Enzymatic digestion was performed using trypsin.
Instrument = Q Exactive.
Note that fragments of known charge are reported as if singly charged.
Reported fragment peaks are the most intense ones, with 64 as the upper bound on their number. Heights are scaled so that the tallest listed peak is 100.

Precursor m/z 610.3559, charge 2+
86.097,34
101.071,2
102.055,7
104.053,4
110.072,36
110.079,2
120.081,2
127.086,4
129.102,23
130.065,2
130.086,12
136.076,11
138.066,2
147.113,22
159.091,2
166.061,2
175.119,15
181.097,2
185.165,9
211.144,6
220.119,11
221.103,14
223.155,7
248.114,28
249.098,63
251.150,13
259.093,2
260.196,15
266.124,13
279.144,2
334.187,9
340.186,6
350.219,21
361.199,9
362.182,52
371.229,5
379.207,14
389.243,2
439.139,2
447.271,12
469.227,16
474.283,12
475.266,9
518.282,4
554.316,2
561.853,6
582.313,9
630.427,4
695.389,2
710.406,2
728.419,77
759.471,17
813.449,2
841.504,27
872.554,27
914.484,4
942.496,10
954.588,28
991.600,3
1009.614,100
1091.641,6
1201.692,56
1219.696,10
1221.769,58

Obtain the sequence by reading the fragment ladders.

Charge 2+ and m/z 610.3559 put the neutral mass of the precursor at 1218.697 Da.

y ladder (C-terminus first), start = water + proton (19.018):
y1 147.113: +128.095 = K
y2 260.196: +113.083 = L/I
y3 389.243: +129.047 = E
y4 518.282: +129.039 = E
y6 728.419: +210.137 = possibly L/I + P
y7 841.504: +113.085 = L/I
y8 954.588: +113.084 = L/I
y9 1091.641: +137.053 = H
Mass difference, last y ion to MH+: 128.06 = Q

Here is the b series, read from the N-terminus and starting from a proton (1.007):
b2 266.124: +265.117 = possibly H + Q
b3 379.207: +113.083 = L/I

So far the sequence reads QHLL(210.137 Da)EELK, with masses in place of the unread parts. L is written for L/I.

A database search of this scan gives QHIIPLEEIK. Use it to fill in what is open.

- PL: calculated 210.137, observed 210.137
Calculated mass 1218.697 Da; observed 1218.697 Da.

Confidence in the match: 99%
Annotated peaks: 728.419 y6; 249.098 b2-NH3; 362.182 b3-NH3; 110.072 H immonium; 86.097 L/I immonium; 248.114 b2-H2O; 954.588 y8; 841.504 y7; 129.102 y1-H2O; 147.113 y1; 469.227 internal-PLEE; 260.196 y2; 379.207 b3; 251.150 internal-HI; 266.124 b2; 474.283 b4-H2O; 130.086 y1-NH3; 942.496 b8-H2O; 582.313 internal-PLEEI; 475.266 b4-NH3; 361.199 b3-H2O; 102.055 E immonium; 223.155 internal-HI-CO; 340.186 internal-PLE; 1091.641 y9; 211.144 internal-IP; 371.229 y3-H2O; 518.282 y4; 813.449 b7-H2O; 259.093 internal-EE; 389.243 y3; 101.071 a1; 710.406 y6-H2O